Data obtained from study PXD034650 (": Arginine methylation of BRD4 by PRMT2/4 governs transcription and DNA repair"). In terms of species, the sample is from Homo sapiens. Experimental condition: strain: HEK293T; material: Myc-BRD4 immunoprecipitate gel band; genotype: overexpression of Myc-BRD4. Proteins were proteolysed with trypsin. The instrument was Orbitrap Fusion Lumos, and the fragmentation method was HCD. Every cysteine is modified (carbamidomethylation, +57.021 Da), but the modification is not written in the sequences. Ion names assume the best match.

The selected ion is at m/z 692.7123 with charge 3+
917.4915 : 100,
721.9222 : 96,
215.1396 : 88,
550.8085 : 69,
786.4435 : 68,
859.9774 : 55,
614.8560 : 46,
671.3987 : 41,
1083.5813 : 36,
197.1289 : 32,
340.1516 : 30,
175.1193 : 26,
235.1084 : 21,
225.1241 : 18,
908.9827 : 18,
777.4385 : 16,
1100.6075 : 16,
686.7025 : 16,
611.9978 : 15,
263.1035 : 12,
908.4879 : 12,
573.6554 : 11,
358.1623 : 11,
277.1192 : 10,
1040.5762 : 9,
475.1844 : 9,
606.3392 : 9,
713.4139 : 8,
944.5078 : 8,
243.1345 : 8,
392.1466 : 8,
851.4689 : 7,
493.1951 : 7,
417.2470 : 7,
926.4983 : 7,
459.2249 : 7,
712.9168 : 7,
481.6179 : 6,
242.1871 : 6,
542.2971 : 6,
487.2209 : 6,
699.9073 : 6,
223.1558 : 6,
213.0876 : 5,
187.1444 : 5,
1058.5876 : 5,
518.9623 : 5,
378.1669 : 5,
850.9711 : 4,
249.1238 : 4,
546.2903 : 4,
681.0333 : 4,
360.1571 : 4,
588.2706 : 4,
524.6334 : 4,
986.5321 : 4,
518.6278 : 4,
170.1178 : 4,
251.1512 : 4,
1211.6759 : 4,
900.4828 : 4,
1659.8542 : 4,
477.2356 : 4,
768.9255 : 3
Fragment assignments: 175.1193: y(1) +R; 417.2470: y(3) +LE; 546.2903: y(4) +E; 1100.6075: y(9); 550.8085: y(9)++; 614.8560: y(10)++ +K; 671.3987: y(11)++ +L; 721.9222: y(12)++ +T; 786.4435: y(13)++ +E; 859.9774: y(14)++ +F; 573.6554: y(14)+++; 917.4915: y(15)++ +D; 611.9978: y(15)+++; 243.1345: b(2) +EI; 358.1623: b(3) +D; 1659.8542: b(14); 986.5321: y(8)-NH3; 1083.5813: y(9)-NH3; 542.2971: y(9)-NH3++; 1211.6759: y(10)-NH3; 606.3392: y(10)-NH3++; 712.9168: y(12)-H2O++; 713.4139: y(12)-NH3++; 777.4385: y(13)-H2O++; 850.9711: y(14)-H2O++; 851.4689: y(14)-NH3++; 908.4879: y(15)-H2O++; 908.9827: y(15)-NH3++; 225.1241: b(2)-H2O; 340.1516: b(3)-H2O; 487.2209: b(4)-H2O; 215.1396: a(2); 686.7025: parent-H2O+++; 235.1084: int DF-CO; 242.1871: int LK; 249.1238: int FE-CO; 263.1035: int DF; 277.1192: int FE; 360.1571: int FET-H2O; 378.1669: int FET; 392.1466: int DFE; 493.1951: int DFET
Top candidate: EIDFETLKPSTLRELER
P(correct): 90%
Chemical formula: C91H150N24O31; Matched intensity: 87%; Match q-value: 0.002; Neutral mass: 2075.115 Da; Specificity: one end was not made by the enzyme